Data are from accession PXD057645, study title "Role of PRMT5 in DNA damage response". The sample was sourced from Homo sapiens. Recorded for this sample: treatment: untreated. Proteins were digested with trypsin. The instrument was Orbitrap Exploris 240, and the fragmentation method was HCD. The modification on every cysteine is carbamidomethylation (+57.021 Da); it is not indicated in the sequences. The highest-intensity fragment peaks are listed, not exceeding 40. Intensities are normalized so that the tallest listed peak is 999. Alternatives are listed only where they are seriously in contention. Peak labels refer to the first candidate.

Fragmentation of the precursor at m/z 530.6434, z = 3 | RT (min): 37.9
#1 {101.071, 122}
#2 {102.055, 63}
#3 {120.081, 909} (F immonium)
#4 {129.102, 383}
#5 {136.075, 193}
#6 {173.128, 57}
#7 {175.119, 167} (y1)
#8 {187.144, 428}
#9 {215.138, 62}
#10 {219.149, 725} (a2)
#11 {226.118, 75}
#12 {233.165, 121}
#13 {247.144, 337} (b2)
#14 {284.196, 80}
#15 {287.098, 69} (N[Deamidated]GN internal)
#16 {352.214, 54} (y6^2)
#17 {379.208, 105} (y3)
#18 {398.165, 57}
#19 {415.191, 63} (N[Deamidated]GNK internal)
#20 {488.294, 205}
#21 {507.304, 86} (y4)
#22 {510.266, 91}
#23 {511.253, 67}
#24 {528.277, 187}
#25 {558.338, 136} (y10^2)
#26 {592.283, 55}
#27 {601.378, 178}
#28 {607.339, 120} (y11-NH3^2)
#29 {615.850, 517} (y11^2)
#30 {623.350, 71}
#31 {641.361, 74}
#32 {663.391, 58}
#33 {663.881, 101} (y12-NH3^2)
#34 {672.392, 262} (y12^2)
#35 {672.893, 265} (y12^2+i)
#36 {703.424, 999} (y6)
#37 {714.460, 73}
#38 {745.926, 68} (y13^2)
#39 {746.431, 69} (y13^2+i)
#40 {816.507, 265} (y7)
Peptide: VFLN[Deamidated]GNKLPVKGFR
Match confidence: 0.98
Mods: deamidation on N4; Elemental formula: C75H120N20O18; Theoretical neutral mass: 1588.9089 Da; Precursor mass error: -0.4 ppm; Intensity explained: 66%; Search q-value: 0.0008; From protein: DNA topoisomerase 2-alpha (TOP2A, P11388); Residues: 255-268; Species: Homo sapiens